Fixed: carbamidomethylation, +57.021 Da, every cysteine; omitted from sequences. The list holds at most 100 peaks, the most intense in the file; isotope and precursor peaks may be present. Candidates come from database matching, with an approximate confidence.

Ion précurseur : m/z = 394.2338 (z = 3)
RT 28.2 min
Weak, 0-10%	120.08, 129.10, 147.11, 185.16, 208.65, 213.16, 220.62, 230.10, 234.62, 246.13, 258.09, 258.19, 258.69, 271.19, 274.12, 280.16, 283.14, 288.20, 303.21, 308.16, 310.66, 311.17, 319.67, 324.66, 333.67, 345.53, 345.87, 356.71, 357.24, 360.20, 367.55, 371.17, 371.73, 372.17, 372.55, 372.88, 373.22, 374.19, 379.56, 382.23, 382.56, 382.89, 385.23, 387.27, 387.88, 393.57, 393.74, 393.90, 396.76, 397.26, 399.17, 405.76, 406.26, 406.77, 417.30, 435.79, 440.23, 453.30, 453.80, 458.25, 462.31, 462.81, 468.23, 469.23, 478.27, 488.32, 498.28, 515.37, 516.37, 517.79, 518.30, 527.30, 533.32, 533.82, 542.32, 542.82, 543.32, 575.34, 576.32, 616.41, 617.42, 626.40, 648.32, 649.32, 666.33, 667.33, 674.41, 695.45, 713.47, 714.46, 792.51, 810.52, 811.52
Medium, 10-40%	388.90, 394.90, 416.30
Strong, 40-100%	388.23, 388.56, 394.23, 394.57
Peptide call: PCLPPTVLRK
Estimated confidence: 99%
Alternatives: n/a
Molecular formula: C53H93N15O13S | Theoretical neutral mass: 1179.6798 Da | Intensity explained: 88% | Neutral mass: 1179.680 Da
Annotation:
| m/z | ion |
|---|---|
| 129.10 | y1-18 |
| 147.11 | y1 |
| 185.16 | int VL-28 |
| 208.65 | y3^2 |
| 213.16 | int VL |
| 230.10 | a2 |
| 246.13 | int CL-28 |
| 258.09 | b2 |
| 258.19 | y4^2 |
| 258.69 | y4^2 isotope |
| 274.12 | int CL |
| 303.21 | y2 |
| 371.17 | b3 |
| 388.23 | p-18^3 |
| 388.56 | p-18^3 isotope |
| 388.90 | p-18^3 2nd isotope |
| 394.23 | p^3 |
| 394.57 | p^3 isotope |
| 394.90 | p^3 2nd isotope |
| 396.76 | y7-18^2 |
| 397.26 | y7-18^2 isotope |
| 405.76 | y7^2 |
| 406.26 | y7^2 isotope |
| 406.77 | y7^2 2nd isotope |
| 416.30 | y3 |
| 417.30 | y3 isotope |
| 440.23 | a4 |
| 453.30 | y8-18^2 |
| 453.80 | y8-18^2 isotope |
| 462.31 | y8^2 |
| 462.81 | y8^2 isotope |
| 468.23 | b4 |
| 469.23 | b4 isotope |
| 515.37 | y4 |
| 516.37 | y4 isotope |
| 517.79 | b9^2 |
| 518.30 | b9^2 isotope |
| 533.32 | y9-18^2 |
| 533.82 | y9-18^2 isotope |
| 542.32 | y9^2 |
| 542.82 | y9^2 isotope |
| 543.32 | y9^2 2nd isotope |
| 616.41 | y5 |
| 617.42 | y5 isotope |
| 648.32 | b6-18 |
| 649.32 | b6-18 isotope |
| 666.33 | b6 |
| 667.33 | b6 isotope |
| 695.45 | y6-18 |
| 713.47 | y6 |
| 792.51 | y7-18 |
| 810.52 | y7 |
| 811.52 | y7 isotope |

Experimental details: Conditions of this sample: run type: standard. These are HCD spectra. These are synthetic peptides, not a digest.